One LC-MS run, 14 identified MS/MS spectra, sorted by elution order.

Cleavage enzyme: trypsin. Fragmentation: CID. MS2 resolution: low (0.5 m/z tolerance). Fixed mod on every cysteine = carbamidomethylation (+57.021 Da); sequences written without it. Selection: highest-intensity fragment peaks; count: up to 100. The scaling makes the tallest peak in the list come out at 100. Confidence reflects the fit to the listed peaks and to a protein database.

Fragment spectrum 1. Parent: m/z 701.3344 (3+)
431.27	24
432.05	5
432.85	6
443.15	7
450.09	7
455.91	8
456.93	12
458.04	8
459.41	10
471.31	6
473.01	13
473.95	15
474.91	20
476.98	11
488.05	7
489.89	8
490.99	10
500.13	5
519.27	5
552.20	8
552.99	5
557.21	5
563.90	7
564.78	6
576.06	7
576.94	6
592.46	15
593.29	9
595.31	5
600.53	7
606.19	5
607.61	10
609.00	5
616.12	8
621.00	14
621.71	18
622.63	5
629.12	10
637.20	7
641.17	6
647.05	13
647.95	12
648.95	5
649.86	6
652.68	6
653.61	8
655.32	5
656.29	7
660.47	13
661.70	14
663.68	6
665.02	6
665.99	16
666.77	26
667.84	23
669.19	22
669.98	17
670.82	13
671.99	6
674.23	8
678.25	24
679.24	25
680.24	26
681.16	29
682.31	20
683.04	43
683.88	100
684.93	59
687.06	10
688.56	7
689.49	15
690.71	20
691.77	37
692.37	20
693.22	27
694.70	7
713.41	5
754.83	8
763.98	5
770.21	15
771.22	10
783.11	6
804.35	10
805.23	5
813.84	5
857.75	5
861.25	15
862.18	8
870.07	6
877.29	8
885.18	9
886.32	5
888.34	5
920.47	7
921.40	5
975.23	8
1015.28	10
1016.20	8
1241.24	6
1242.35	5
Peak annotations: 861.25 y8, 431.27 y8++, 552.20 y11++ +QGG, 660.47 y13++ +SE, 713.41 b13++, 763.98 b14++ +T, 877.29 b16++ +VQ, 862.18 y8 iso1
Leading candidate: RPDVWESEQGGPSTVQSSR [0.99]
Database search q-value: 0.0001 | Neutral mass: 2100.981 Da

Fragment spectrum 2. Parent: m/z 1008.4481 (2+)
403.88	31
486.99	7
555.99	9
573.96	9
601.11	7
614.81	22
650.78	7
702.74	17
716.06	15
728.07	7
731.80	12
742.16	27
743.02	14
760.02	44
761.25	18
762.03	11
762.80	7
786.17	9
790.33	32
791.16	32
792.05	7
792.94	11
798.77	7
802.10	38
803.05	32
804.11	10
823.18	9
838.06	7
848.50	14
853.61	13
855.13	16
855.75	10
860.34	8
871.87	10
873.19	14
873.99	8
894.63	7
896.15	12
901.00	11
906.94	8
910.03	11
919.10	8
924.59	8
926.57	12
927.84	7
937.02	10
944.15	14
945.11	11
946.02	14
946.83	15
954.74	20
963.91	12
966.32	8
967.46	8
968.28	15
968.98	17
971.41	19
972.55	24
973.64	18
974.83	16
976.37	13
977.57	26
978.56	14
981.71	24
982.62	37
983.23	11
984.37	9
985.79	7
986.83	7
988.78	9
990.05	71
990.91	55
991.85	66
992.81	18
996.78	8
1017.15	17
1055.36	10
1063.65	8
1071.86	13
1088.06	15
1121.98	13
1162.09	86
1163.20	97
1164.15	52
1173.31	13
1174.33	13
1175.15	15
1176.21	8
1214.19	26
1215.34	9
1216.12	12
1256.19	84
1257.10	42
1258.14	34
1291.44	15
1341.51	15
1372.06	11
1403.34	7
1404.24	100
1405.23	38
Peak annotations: 802.10 y7, 873.19 y8 +A, 944.15 y9 +A, 1088.06 y11 +GS, 1256.19 y13 +PA, 896.15 y17++, 486.99 b4, 573.96 b5 +S, 760.02 b6 +W, 1214.19 b12, 855.13 y8-H2O, 555.99 b5-H2O, 742.16 b6-H2O, 910.03 b8-H2O, 743.02 b6-H2O iso1, 873.99 y8 iso1, 1215.34 b12 iso1, 1257.10 y13 iso1
Leading candidate: SHFDSWPAGSAAPTNEEGR [0.90]
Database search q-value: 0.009 | Neutral mass: 2014.882 Da

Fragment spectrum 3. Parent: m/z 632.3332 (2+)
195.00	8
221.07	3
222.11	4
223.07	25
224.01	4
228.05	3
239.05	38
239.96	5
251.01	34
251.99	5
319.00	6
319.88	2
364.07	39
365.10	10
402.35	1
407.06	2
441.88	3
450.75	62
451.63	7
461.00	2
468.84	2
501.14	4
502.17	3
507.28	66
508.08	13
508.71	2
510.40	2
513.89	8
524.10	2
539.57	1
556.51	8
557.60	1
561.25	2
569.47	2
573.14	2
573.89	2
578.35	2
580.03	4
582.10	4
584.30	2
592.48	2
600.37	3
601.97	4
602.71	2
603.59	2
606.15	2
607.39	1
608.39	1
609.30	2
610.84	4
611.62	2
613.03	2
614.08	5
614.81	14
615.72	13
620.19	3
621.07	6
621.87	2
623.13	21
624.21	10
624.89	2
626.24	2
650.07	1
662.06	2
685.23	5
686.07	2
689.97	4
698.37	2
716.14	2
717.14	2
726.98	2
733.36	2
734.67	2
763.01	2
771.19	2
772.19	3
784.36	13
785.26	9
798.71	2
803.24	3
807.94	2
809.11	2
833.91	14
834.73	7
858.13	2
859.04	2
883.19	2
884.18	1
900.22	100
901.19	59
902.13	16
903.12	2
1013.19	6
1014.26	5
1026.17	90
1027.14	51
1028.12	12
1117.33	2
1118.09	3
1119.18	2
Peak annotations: 501.14 y5, 803.24 y8 +SNT, 900.22 y9 +P, 450.75 y9++, 507.28 y10++ +L, 251.01 b2 +SY, 364.07 b3 +L, 584.30 y6-H2O, 223.07 a2, 623.13 p-H2O++, 365.10 b3 iso1, 901.19 y9 iso1
Leading candidate: SYLPSNTPSGLK [0.98]
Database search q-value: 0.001 | Neutral mass: 1262.652 Da

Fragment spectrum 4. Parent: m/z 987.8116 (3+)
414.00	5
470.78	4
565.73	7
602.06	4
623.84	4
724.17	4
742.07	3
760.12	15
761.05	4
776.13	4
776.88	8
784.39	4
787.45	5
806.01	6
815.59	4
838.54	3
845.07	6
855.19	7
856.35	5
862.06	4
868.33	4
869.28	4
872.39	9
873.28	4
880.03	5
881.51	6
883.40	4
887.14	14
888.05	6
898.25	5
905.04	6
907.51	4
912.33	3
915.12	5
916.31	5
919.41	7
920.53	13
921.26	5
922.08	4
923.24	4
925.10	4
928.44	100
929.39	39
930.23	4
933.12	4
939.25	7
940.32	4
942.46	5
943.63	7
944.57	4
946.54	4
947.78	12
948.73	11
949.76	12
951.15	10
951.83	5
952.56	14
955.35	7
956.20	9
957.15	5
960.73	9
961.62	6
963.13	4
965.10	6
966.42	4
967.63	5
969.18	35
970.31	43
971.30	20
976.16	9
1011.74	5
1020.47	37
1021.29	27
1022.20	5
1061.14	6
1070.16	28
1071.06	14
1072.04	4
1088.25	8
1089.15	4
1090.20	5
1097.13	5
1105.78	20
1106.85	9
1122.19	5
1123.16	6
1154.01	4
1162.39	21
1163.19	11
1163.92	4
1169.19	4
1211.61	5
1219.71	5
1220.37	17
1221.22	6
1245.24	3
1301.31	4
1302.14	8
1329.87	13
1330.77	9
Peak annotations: 872.39 y7, 928.44 y17++, 1020.47 y19++ +AL, 1070.16 y20++ +V, 1105.78 y21++ +A, 1220.37 y23++ +DN, 887.14 y25+++ +GY, 969.18 y28+++ +GST, 873.28 y7 iso1
Leading candidate: GGSTGYDNAVALPAGGRGDEEDLQKENIK [0.99]
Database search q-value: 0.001 | Neutral mass: 2960.413 Da

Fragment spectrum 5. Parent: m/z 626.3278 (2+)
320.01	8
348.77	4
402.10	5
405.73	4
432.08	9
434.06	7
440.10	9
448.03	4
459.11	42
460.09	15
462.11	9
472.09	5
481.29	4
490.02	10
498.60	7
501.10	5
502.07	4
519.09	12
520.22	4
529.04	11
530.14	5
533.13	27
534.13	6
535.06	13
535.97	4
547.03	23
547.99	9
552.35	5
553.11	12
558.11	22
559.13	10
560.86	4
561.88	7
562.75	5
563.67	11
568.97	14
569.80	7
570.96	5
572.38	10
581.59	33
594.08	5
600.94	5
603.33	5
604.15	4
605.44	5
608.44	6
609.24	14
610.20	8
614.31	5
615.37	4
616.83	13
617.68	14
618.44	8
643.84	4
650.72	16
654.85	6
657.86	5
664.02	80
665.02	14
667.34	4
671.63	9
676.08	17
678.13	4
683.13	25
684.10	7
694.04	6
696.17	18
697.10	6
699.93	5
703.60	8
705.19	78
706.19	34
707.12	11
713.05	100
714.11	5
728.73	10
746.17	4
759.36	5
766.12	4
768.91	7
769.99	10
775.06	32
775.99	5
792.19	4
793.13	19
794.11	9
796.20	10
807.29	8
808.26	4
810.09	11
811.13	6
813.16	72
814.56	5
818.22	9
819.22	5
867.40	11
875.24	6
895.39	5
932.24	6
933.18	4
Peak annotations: 402.10 y3 +NLR, 459.11 y4 +G, 558.11 y5 +V, 705.19 y6 +F, 818.22 y7 +I, 875.24 y8 +G, 320.01 b3 +FGD, 434.06 b5 +GG, 547.03 b6 +I, 694.04 b7 +F, 793.13 b8 +V, 529.04 b6-H2O, 676.08 b7-H2O, 519.09 a6, 460.09 y4 iso1, 530.14 b6-H2O iso1, 547.99 b6 iso1, 559.13 y5 iso1, 706.19 y6 iso1, 794.11 b8 iso1, 819.22 y7 iso1
Leading candidate: FGDGGIFVGNLR [0.99]
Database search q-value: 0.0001 | Neutral mass: 1250.641 Da

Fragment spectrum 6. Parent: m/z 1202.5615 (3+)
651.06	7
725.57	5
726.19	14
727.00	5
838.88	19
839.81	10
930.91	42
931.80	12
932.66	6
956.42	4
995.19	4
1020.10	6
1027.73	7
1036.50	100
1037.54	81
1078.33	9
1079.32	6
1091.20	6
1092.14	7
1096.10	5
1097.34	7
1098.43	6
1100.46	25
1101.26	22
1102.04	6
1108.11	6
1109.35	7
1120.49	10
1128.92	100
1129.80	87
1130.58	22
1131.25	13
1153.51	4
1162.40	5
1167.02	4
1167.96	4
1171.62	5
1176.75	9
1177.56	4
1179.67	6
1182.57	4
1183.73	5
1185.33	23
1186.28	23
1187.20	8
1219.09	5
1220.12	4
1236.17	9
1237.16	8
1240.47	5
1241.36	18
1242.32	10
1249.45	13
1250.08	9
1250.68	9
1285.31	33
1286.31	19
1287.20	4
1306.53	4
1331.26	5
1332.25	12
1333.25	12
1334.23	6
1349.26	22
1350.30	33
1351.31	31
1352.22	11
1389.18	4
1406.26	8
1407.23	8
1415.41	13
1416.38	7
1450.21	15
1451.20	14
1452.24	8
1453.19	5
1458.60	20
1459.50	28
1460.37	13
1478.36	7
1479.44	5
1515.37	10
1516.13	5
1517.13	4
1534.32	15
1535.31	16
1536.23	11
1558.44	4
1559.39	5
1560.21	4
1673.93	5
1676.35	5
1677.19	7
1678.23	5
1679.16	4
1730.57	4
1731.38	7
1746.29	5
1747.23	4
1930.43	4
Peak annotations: 651.06 y5, 995.19 y8 +CAI, 1096.10 y9 +T, 1450.21 y12 +PQE, 725.57 y12++, 1676.35 y14 +PE, 838.88 y14++, 930.91 y16++ +PS, 1036.50 y18++ +PN, 1100.46 y19++ +K, 1128.92 y20++ +G, 1185.33 y21++ +I, 1249.45 y22++ +Q, 1285.31 y23++ +A, 1350.30 y24++ +M, 1415.41 y25++ +E, 1458.60 y26++ +S, 1515.37 y27++ +L, 1108.11 b10, 1236.17 b11 +Q, 1349.26 b12 +I, 1406.26 b13 +G, 1534.32 b14 +K, 1078.33 b20++, 1020.10 b9-NH3, 1331.26 b12-H2O, 1332.25 b12-NH3, 1237.16 b11 iso1, 1407.23 b13 iso1, 1451.20 y12 iso1, 1535.31 b14 iso1
Leading candidate: FLDNSLSEMAQIGKPNPSPEPQETCAICCLAK [0.99]
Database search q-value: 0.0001 | Neutral mass: 3604.663 Da

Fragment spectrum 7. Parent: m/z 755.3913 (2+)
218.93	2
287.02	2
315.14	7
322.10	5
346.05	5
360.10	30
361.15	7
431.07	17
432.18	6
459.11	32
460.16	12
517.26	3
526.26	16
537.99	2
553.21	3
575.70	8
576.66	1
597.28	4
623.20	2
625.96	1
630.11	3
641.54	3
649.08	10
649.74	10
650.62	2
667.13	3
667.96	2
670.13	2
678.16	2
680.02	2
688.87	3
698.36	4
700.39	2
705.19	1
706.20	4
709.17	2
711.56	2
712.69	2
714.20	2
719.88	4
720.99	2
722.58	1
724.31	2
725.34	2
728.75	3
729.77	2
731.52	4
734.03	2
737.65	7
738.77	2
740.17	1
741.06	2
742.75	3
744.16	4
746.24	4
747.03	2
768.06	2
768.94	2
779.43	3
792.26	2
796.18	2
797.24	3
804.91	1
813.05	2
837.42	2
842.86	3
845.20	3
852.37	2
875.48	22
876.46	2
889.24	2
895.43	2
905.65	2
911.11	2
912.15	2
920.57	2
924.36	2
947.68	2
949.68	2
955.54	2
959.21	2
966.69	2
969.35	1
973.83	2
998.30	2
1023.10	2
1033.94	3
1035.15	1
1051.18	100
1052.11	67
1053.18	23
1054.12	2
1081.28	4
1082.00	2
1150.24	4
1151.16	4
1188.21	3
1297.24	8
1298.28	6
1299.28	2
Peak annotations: 322.10 y2 +FR, 667.13 y5 +ETD, 768.06 y6 +T, 1051.18 y8 +PW, 526.26 y8++, 1150.24 y9 +V, 575.70 y9++, 649.74 y10++ +F, 360.10 b3 +VIF, 459.11 b4 +V, 724.31 b6-H2O, 431.07 a4, 714.20 a6, 361.15 b3 iso1, 460.16 b4 iso1, 1052.11 y8 iso1
Leading candidate: VIFVPWTETDFR [0.99]
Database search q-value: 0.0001 | Neutral mass: 1508.768 Da

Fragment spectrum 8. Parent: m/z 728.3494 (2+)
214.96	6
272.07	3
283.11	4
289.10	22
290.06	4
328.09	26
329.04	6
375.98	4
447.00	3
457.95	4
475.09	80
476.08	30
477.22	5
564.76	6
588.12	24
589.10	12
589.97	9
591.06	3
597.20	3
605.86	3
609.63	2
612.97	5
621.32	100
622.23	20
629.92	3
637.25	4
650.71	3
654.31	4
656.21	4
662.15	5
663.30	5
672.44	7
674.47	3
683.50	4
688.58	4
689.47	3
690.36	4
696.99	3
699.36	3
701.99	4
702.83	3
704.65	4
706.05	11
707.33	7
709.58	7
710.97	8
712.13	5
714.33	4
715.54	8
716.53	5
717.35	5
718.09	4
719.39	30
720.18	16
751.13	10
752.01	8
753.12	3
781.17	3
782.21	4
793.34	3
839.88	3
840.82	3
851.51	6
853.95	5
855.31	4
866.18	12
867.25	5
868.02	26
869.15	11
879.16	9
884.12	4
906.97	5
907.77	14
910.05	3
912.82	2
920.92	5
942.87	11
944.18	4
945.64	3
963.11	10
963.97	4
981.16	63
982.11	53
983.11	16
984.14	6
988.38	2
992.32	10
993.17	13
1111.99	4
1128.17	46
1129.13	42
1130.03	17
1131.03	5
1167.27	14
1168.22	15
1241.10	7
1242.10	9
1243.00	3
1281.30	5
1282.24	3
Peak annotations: 289.10 y2 +NR, 588.12 y4 +LW, 751.13 y5 +Y, 866.18 y6 +D, 981.16 y7 +D, 1128.17 y8 +F, 621.32 y9++ +I, 214.96 b2 +DV, 328.09 b3 +I, 868.02 b7, 1167.27 b9 +LW, 1281.30 b10 +N, 447.00 a4, 475.09 y3 or b4, 963.11 b8-H2O or y7-H2O, 719.39 p-H2O++, 589.10 y4 iso1, 867.25 y6 iso1, 869.15 b7 iso1, 1282.24 b10 iso1
Leading candidate: DVIFDDYLWNR [0.99]
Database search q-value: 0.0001 | Neutral mass: 1454.684 Da

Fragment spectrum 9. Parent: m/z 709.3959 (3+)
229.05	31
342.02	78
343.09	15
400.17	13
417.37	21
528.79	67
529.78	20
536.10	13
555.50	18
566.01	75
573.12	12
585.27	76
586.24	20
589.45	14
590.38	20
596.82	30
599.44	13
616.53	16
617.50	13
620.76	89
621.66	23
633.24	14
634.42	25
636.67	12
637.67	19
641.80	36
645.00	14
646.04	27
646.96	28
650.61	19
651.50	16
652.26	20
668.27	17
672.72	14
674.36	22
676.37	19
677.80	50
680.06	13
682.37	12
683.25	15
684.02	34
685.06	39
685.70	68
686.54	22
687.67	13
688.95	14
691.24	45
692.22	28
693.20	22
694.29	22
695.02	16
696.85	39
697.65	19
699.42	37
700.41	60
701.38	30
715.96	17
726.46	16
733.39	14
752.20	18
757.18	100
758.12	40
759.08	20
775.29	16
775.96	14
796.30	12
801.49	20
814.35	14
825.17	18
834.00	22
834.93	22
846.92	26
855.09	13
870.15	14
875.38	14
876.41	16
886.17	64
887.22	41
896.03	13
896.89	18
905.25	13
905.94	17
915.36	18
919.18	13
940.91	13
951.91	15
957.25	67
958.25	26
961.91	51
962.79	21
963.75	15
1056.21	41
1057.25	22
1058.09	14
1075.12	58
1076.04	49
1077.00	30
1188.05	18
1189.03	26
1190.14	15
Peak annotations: 757.18 y7, 536.10 y10++ +LAE, 645.00 b7, 1056.21 b11, 528.79 b11++, 685.70 b14++ +LAE, 905.25 b18++, 961.91 b19++ +I, 585.27 y11++ or b12++, 620.76 y12++ or b13++, 886.17 b9 or y8, 957.25 y9 or b10, 1057.25 b11 iso1
Leading candidate: TAQVSASLQAVLAEPETLIGK [0.90]
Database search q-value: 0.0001 | Neutral mass: 2125.166 Da

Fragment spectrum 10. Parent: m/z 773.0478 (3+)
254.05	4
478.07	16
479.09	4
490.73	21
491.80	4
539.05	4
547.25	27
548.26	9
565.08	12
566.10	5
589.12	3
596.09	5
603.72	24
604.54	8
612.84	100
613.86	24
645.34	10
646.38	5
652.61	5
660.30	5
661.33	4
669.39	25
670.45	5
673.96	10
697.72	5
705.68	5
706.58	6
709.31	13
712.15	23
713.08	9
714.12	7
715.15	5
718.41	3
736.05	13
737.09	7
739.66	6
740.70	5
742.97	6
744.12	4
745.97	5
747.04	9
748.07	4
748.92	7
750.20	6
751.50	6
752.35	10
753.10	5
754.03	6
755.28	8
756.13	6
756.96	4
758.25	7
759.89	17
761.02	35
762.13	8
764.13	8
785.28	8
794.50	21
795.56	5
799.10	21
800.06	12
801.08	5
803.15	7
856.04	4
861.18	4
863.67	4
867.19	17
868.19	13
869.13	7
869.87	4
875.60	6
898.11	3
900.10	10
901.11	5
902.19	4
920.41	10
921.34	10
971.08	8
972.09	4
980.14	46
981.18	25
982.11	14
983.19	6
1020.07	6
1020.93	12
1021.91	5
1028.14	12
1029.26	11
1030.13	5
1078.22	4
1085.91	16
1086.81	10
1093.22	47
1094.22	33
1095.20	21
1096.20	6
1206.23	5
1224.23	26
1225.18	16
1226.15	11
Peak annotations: 478.07 y4, 565.08 y5 +S, 712.15 y6 +F, 799.10 y7 +S, 900.10 y8 +T, 971.08 y9 +A, 1028.14 y10 +G, 1224.23 y12 +PV, 612.84 y12++, 669.39 y13++ +L, 589.12 b5, 736.05 b6 +F, 867.19 b7 +M, 980.14 b8 +I, 1093.22 b9 +L, 645.34 b11++ +PV, 673.96 b12++ +G, 709.31 b13++ +A, 759.89 b14++ +T, 1085.91 b20++, 603.72 y12-H2O++, 920.41 b17++ or y17-H2O++, 479.09 y4 iso1, 566.10 y5 iso1, 713.08 y6 iso1, 737.09 b6 iso1, 800.06 y7 iso1, 901.11 y8 iso1, 972.09 y9 iso1, 981.18 b8 iso1, 1094.22 b9 iso1, 1225.18 y12 iso1
Leading candidate: LAM(ox)QEFMILPVGATSFSEAMK [0.95]
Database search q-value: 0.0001 | Neutral mass: 2316.122 Da

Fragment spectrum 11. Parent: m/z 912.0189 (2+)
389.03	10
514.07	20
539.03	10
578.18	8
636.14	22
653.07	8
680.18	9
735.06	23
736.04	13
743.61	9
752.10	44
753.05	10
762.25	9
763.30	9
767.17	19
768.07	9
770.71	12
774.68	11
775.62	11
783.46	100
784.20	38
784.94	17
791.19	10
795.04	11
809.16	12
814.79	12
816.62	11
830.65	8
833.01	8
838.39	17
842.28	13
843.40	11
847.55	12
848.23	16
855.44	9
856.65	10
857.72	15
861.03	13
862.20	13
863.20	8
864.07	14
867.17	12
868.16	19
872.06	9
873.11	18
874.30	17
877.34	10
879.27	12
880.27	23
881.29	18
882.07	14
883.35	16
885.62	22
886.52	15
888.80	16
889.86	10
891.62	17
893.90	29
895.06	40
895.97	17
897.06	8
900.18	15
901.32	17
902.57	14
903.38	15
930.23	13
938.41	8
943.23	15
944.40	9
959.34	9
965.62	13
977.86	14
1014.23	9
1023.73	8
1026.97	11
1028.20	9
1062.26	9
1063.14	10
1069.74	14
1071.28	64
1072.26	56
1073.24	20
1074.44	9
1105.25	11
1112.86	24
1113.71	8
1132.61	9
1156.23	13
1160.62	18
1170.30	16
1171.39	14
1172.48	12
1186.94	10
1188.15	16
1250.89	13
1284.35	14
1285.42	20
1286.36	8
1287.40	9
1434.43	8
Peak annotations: 389.03 y3 +IEK, 842.28 y7, 943.23 y8 +T, 1014.23 y9 +A, 1071.28 y10 +G, 1170.30 y11 +V, 1284.35 y12 +N, 783.46 y15++ +PLA, 539.03 b6, 653.07 b7 +N, 752.10 b8 +V, 809.16 b9 +G, 880.27 b10 +A, 1434.43 b15, 636.14 b7-NH3, 791.19 b9-H2O, 1062.26 b12-H2O, 735.06 b8-NH3 or y14++, 753.05 b8 iso1, 944.40 y8 iso1, 1171.39 y11 iso1
Leading candidate: AGEPLANVGATVQLLIEK [0.99]
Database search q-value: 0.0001 | Neutral mass: 1822.023 Da

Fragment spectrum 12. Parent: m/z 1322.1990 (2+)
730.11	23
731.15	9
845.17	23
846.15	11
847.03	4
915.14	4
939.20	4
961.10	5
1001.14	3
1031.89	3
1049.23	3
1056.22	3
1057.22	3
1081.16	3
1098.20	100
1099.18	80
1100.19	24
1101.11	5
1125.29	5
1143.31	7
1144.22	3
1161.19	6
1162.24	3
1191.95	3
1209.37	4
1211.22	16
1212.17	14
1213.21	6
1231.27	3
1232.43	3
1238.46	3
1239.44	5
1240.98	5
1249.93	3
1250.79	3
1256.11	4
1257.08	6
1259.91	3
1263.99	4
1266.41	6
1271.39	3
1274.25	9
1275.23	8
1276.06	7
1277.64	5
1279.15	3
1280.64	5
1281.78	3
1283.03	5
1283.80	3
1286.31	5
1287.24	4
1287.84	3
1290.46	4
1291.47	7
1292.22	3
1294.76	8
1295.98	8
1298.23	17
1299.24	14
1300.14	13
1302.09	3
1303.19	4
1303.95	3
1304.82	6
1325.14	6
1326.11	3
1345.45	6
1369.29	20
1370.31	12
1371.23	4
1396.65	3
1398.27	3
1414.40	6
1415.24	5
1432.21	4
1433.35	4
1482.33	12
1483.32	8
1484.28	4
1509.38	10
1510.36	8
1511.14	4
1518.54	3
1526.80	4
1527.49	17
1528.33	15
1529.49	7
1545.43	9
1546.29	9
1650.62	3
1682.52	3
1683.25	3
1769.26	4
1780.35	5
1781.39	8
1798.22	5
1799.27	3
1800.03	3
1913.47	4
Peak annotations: 730.11 y7, 845.17 y8 +D, 1001.14 y10 +GV, 1098.20 y11 +P, 1211.22 y12 +L, 1298.23 y13 +S, 1369.29 y14 +A, 1482.33 y15 +I, 961.10 b9, 1161.19 b11 +SI, 1274.25 b12 +I, 1345.45 b13 +A, 1545.43 b15 +SL, 1081.16 y11-NH3, 1143.31 b11-H2O, 1414.40 b14-H2O, 1527.49 b15-H2O, 731.15 y7 iso1, 1099.18 y11 iso1, 1162.24 b11 iso1, 1212.17 y12 iso1, 1275.23 b12 iso1, 1299.24 y13 iso1, 1370.31 y14 iso1, 1483.32 y15 iso1, 1528.33 b15-H2O iso1, 1546.29 b15 iso1
Leading candidate: LLADQSFVSSIIASLPGVDPNDASVK [0.90]
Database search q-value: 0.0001 | Neutral mass: 2642.383 Da

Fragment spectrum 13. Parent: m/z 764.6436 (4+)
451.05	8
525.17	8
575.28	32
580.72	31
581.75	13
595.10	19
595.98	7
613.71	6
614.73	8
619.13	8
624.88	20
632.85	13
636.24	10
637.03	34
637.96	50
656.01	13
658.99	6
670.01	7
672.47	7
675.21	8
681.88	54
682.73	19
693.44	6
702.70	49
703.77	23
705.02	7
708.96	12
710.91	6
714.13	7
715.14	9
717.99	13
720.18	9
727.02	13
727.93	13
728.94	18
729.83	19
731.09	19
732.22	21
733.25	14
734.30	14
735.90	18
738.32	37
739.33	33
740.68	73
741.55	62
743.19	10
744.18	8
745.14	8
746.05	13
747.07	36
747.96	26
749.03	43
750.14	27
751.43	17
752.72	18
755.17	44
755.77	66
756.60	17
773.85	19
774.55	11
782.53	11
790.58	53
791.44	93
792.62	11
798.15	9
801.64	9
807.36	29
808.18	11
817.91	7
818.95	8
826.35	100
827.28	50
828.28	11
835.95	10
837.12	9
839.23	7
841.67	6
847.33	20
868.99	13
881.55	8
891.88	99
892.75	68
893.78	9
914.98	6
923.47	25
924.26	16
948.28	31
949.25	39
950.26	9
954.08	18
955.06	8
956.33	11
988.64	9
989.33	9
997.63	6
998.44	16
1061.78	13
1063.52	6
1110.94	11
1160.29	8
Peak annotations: 923.47 y7, 681.88 y11++, 826.35 y14++ +AAF, 891.88 y15++ +M, 948.28 y16++ +L, 451.05 b4, 636.24 b6 +NA, 738.32 b14++, 773.85 b15++ +A, 954.08 b18++ +FNV
Leading candidate: TSVYNALSPQVLMAAFNVPEDIVHHFR [0.99]
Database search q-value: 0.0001 | Neutral mass: 3054.545 Da

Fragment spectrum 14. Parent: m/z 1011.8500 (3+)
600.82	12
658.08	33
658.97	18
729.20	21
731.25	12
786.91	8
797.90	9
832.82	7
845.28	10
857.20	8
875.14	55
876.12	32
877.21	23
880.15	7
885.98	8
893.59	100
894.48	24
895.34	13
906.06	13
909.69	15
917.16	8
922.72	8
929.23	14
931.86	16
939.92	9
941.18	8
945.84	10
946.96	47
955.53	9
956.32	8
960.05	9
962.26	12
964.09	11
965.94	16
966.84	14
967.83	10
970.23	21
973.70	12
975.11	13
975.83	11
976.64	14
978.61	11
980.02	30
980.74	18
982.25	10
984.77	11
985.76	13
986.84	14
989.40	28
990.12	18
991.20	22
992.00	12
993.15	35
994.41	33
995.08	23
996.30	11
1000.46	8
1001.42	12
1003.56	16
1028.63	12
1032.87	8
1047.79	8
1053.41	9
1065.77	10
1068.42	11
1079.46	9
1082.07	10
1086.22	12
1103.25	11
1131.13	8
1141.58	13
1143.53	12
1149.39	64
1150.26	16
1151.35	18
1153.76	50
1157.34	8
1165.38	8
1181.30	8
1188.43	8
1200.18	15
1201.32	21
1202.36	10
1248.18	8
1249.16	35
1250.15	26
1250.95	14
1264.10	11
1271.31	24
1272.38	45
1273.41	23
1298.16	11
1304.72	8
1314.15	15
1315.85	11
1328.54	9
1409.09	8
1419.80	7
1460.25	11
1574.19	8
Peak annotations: 658.08 y6, 729.20 y7 +A, 990.12 y9 +NF, 1103.25 y10 +L, 893.59 y17++, 1003.56 y19++ +GY, 1271.31 y24++, 929.23 b8, 1248.18 b11 +VGY, 786.91 b15++, 917.16 b17++ +FN, 1079.46 b20++ +PLN, 1188.43 b22++ +FA, 994.41 y19-H2O++, 965.94 b18++ or y18-H2O++, 658.97 y6 iso1
Leading candidate: QYSLPPNEVGYPGGIFNPLNFAPTLEAK [0.99]
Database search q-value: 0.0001 | Neutral mass: 3032.528 Da